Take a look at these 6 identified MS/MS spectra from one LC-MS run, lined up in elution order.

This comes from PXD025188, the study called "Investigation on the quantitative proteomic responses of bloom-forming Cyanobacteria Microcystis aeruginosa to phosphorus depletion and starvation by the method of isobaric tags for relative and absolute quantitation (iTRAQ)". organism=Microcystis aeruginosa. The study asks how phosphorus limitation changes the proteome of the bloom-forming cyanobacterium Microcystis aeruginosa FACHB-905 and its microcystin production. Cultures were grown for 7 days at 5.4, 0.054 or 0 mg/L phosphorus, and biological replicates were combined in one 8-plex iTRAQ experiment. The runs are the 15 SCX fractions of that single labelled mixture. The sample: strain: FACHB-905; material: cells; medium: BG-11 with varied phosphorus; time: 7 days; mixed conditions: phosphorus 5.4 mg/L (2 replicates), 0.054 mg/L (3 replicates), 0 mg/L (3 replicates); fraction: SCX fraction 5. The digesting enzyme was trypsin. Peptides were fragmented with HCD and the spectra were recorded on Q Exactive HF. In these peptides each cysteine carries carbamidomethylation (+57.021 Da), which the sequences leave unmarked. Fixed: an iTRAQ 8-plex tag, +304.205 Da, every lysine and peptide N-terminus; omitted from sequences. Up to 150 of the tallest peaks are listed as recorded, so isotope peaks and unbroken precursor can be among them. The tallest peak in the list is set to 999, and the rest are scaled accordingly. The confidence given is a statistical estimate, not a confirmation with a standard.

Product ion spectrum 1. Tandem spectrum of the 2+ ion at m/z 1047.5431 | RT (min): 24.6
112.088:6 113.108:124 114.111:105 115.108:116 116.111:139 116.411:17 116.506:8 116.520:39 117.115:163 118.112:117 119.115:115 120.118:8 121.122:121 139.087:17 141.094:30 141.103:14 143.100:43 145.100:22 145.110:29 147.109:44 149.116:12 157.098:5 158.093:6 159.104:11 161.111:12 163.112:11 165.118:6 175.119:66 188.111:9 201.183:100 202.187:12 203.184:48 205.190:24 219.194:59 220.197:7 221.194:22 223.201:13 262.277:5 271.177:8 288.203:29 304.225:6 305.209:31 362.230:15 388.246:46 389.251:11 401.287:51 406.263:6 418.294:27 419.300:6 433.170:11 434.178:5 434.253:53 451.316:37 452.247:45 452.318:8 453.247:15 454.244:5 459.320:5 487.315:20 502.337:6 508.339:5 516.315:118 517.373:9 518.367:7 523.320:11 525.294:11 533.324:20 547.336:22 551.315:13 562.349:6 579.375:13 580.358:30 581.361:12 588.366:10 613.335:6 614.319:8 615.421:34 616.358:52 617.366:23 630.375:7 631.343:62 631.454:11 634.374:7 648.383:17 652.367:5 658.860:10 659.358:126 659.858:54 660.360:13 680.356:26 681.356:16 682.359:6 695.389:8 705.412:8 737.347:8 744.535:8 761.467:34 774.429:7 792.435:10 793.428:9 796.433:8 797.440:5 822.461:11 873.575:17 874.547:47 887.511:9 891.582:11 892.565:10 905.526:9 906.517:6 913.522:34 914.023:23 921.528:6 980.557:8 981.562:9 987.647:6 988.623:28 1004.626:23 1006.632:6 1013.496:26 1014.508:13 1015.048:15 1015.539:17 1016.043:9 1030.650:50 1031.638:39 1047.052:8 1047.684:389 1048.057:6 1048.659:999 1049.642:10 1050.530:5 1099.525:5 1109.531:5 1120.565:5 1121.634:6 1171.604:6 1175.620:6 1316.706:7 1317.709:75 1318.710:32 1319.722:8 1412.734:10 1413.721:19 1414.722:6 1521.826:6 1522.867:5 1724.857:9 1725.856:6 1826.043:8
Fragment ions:
- y1, 451.32
- y2, 580.36
- y3, 695.39
- y4, 796.43
- y6, 980.56
- y10, 1412.73
- b1, 452.25
- b2, 551.32
- b3, 680.36
- y2-H2O, 562.35
- b2-CH4SO, 487.32
- b3-CH4SO, 616.36
- a2, 523.32
- a3, 652.37
- intact tag, 305.21
- reporter ion, 113.11
- reporter ion, 114.11
- reporter ion, 115.11
- reporter ion, 116.11
- reporter ion, 117.12
- reporter ion, 118.11
- reporter ion, 119.12
- reporter ion, 120.12
- reporter ion, 121.12
- y1 13C, 452.32
- b1 13C, 453.25
- y2 13C, 581.36
- b3-CH4SO 13C, 617.37
- b3 13C, 681.36
- b3 13C2, 682.36
- y4 13C, 797.44
- y6 13C, 981.56
Best match: M(ox)VEPGYDALTDEK via the M+2 peak 0.85

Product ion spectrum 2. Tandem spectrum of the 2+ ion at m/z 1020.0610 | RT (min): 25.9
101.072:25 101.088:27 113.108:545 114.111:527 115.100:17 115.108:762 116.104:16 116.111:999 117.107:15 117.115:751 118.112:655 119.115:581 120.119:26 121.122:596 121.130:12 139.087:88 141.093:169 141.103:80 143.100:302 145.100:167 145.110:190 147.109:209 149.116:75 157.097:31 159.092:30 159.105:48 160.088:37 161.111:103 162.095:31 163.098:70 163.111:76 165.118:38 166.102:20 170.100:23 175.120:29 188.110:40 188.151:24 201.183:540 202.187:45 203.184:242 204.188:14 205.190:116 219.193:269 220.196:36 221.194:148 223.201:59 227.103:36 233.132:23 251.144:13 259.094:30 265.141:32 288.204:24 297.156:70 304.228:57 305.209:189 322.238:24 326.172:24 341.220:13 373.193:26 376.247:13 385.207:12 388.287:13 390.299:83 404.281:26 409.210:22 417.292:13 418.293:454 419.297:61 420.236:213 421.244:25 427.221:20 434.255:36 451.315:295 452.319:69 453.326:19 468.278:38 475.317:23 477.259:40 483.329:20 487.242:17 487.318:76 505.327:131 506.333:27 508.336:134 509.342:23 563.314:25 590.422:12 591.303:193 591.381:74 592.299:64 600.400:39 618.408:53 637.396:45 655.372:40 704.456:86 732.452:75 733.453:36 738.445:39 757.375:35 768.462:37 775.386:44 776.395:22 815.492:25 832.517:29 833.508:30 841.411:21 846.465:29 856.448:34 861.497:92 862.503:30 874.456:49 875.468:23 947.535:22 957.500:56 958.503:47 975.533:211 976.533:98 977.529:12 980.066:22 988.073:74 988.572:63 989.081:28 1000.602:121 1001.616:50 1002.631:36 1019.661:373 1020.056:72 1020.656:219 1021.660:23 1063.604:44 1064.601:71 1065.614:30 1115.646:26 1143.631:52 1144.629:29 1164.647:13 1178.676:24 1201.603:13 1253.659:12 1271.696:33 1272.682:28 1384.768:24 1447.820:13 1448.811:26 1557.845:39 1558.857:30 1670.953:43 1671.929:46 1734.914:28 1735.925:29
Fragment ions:
- y1, 451.32
- y2, 637.40
- y3, 738.45
- y6, 1063.60
- y7, 1164.65
- y10, 1447.82
- b1, 420.24
- b2, 477.26
- b3, 591.30
- b5, 775.39
- b6, 874.46
- b9, 1201.60
- b5-H2O, 757.38
- b6-H2O, 856.45
- b7-H2O, 957.50
- a3, 563.31
- imm W, 159.09
- intact tag, 305.21
- reporter ion, 113.11
- reporter ion, 114.11
- reporter ion, 115.11
- reporter ion, 116.10
- reporter ion, 116.11
- reporter ion, 117.11
- reporter ion, 117.12
- reporter ion, 118.11
- reporter ion, 119.12
- reporter ion, 120.12
- reporter ion, 121.12
- y1 13C, 452.32
- y1 13C2, 453.33
- b5 13C, 776.40
- b7-H2O 13C, 958.50
- y6 13C, 1064.60
- y6 13C2, 1065.61
- y10 13C, 1448.81
Best match: DGNPSVTPEVTWK via the M+1 peak 0.99

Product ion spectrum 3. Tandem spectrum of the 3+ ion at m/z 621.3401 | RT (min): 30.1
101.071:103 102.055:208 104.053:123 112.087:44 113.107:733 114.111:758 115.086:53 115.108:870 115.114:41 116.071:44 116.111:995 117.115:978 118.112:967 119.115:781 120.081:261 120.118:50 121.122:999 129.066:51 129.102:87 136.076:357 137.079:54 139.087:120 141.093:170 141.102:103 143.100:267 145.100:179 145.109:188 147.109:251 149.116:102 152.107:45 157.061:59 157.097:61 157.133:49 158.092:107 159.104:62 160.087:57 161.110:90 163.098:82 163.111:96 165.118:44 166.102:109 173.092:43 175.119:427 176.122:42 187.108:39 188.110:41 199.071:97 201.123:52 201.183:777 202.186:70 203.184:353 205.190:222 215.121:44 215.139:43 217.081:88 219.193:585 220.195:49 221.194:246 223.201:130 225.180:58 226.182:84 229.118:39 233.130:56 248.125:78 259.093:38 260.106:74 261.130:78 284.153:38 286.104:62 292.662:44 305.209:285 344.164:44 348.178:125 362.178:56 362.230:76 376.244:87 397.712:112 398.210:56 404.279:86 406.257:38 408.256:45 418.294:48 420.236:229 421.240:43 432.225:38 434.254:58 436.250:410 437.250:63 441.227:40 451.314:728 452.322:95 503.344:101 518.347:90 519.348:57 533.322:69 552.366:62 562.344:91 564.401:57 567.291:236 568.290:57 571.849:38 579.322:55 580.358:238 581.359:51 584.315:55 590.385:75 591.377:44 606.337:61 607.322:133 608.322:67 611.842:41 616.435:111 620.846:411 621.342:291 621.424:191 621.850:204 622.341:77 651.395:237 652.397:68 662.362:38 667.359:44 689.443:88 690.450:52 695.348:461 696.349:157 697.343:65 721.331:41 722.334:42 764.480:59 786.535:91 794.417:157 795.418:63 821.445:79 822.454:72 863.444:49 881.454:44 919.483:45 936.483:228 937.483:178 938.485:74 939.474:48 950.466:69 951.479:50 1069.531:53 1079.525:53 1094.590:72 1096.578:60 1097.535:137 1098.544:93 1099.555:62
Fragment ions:
- y1, 451.31
- y2, 580.36
- y3, 651.40
- y4, 764.48
- b1, 436.25
- b2, 567.29
- b3, 695.35
- b4, 794.42
- b5, 881.45
- b7, 1097.54
- y2-H2O, 562.34
- b5-H2O, 863.44
- b6-H2O, 950.47
- b7-H2O, 1079.53
- a1, 408.26
- a3, 667.36
- a7, 1069.53
- imm Q, 101.07
- imm E, 102.06
- imm M, 104.05
- intact tag, 305.21
- reporter ion, 113.11
- reporter ion, 114.11
- reporter ion, 115.11
- reporter ion, 115.11
- reporter ion, 116.11
- reporter ion, 117.12
- reporter ion, 118.11
- reporter ion, 119.12
- reporter ion, 120.12
- reporter ion, 121.12
- b1 13C, 437.25
- y1 13C, 452.32
- b2 13C, 568.29
- y2 13C, 581.36
- y3 13C, 652.40
- b3 13C, 696.35
- b4 13C, 795.42
- b7 13C, 1098.54
- b7 13C2, 1099.56
Best match: MMQVSSELAEK via the M+1 peak 0.99

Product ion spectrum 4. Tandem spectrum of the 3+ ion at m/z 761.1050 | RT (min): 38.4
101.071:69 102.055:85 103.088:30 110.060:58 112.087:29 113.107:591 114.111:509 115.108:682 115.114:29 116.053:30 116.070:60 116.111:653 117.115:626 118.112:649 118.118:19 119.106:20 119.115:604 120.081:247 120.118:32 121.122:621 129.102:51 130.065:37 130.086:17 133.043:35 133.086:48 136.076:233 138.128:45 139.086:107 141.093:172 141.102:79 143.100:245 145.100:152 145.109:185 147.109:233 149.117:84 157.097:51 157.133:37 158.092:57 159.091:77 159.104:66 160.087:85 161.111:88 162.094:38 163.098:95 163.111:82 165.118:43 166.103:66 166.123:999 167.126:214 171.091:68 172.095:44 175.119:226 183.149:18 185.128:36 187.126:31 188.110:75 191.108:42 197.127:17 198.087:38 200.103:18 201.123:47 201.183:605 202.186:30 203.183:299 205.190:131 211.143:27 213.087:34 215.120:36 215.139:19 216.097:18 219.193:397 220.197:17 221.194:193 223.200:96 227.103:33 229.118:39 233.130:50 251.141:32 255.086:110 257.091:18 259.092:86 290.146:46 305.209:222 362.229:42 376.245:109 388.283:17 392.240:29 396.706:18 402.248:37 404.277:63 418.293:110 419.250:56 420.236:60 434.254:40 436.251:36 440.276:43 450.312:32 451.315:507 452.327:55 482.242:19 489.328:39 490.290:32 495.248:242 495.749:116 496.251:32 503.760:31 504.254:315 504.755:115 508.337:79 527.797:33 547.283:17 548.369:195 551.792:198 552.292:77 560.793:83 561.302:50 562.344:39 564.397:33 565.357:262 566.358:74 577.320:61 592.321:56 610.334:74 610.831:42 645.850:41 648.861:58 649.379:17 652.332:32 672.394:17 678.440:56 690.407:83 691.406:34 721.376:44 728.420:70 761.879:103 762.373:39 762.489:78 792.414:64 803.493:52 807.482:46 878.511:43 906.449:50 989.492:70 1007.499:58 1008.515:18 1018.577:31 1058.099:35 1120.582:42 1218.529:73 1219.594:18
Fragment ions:
- y1, 451.32
- y2, 508.34
- y3, 565.36
- y4, 678.44
- y5, 807.48
- y6, 878.51
- b1, 392.24
- b6, 721.38
- b7, 792.41
- b8, 906.45
- b9, 1007.50
- b10, 1120.58
- b9-H2O, 989.49
- intact tag, 305.21
- reporter ion, 113.11
- reporter ion, 114.11
- reporter ion, 115.11
- reporter ion, 115.11
- reporter ion, 116.11
- reporter ion, 117.12
- reporter ion, 118.11
- reporter ion, 118.12
- reporter ion, 119.11
- reporter ion, 119.12
- reporter ion, 120.12
- reporter ion, 121.12
- y3 13C, 566.36
Best match: SGGGSAANTLVAIAQ(deam)LGGK 0.90

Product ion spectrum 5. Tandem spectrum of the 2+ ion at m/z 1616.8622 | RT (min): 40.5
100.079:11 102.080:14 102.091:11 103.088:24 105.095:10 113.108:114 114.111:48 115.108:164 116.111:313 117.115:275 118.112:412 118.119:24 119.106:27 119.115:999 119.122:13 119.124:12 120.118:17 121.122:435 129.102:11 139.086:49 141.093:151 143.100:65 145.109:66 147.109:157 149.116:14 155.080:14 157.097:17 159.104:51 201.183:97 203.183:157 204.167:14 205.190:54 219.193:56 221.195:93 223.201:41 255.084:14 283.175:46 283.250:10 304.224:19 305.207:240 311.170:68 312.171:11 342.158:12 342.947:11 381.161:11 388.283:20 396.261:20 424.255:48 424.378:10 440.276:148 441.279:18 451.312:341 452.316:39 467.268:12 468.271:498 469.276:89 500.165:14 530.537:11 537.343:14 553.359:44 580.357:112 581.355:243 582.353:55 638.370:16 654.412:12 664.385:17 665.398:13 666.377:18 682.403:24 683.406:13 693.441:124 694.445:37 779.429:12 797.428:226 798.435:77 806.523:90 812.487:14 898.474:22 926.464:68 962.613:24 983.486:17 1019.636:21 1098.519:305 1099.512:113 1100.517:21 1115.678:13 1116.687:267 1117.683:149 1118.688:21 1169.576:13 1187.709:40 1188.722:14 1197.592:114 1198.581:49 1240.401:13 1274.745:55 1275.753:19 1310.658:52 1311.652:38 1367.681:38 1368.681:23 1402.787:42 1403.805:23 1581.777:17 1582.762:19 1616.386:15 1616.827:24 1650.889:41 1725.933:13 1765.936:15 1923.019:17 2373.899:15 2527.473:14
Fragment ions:
- y1, 451.31
- y2, 580.36
- y3, 693.44
- y4, 806.52
- y6, 962.61
- y7, 1019.64
- y8, 1116.69
- y9, 1187.71
- y10, 1274.75
- y12, 1402.79
- y14, 1650.89
- y15, 1765.94
- b1, 468.27
- b2, 581.36
- b3, 682.40
- b4, 797.43
- b5, 926.46
- b6, 983.49
- b7, 1098.52
- b8, 1197.59
- b9, 1310.66
- b10, 1367.68
- b12, 1581.78
- b3-H2O, 664.39
- b4-H2O, 779.43
- a1, 440.28
- a2, 553.36
- a3, 654.41
- a5, 898.47
- GV-CO internal, 129.10
- PG internal, 155.08
- GV internal, 157.10
- PGGV internal, 311.17
- PGGVI internal, 424.26
- reporter ion, 113.11
- reporter ion, 114.11
- reporter ion, 115.11
- reporter ion, 116.11
- reporter ion, 117.12
- reporter ion, 118.11
- reporter ion, 118.12
- reporter ion, 119.11
- reporter ion, 119.12
- reporter ion, 119.12
- reporter ion, 120.12
- reporter ion, 121.12
- PGGV internal 13C, 312.17
- a1 13C, 441.28
- y1 13C, 452.32
- b1 13C, 469.28
- b2 13C, 582.35
- b3 13C, 683.41
- y3 13C, 694.45
- b4 13C, 798.44
- y8 13C, 1117.68
- y8 13C2, 1118.69
- y9 13C, 1188.72
- y10 13C, 1275.75
- b9 13C, 1311.65
- b10 13C, 1368.68
Best match: YITDEGDVLGVDTFGASAPGGVILEK via the M+1 peak 0.99

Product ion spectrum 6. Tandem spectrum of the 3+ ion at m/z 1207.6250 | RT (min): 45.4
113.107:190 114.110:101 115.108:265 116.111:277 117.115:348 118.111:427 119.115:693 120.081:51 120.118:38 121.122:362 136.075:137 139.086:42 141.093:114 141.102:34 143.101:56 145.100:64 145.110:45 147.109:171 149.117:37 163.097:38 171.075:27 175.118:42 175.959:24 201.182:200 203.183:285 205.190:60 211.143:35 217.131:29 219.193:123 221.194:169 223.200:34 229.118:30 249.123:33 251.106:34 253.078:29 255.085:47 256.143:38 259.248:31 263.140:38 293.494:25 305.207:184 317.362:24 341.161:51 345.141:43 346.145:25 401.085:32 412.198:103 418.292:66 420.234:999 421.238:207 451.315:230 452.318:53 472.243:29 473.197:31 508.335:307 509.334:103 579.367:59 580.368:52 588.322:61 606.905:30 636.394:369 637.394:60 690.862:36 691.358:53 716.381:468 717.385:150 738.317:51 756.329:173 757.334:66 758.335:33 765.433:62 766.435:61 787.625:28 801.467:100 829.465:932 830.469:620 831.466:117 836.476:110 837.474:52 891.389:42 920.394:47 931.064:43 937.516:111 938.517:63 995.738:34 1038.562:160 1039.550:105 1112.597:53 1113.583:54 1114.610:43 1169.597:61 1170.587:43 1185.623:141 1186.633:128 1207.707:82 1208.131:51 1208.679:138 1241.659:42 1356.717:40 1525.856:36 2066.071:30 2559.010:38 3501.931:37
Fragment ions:
- y1, 451.32
- y2, 508.34
- y3, 579.37
- y4, 636.39
- y5, 765.43
- y6, 836.48
- y7, 937.52
- y8, 1038.56
- y9, 1185.62
- b1, 420.23
- b3, 588.32
- b4, 716.38
- b5, 829.47
- b7, 1112.60
- b8, 1169.60
- a5, 801.47
- LP internal, 211.14
- VE internal, 229.12
- FT internal, 249.12
- imm Y, 136.08
- intact tag, 305.21
- reporter ion, 113.11
- reporter ion, 114.11
- reporter ion, 115.11
- reporter ion, 116.11
- reporter ion, 117.12
- reporter ion, 118.11
- reporter ion, 119.12
- reporter ion, 120.12
- reporter ion, 121.12
- b1 13C, 421.24
- y1 13C, 452.32
- y2 13C, 509.33
- y3 13C, 580.37
- y4 13C, 637.39
- b4 13C, 717.39
- y5 13C, 766.44
- b5 13C, 830.47
- b5 13C2, 831.47
- y6 13C, 837.47
- y7 13C, 938.52
- y9 13C, 1186.63
Best match: DPAQLPWGATGADYVVESTGLFTTAEGAGK via the M+3 peak 0.90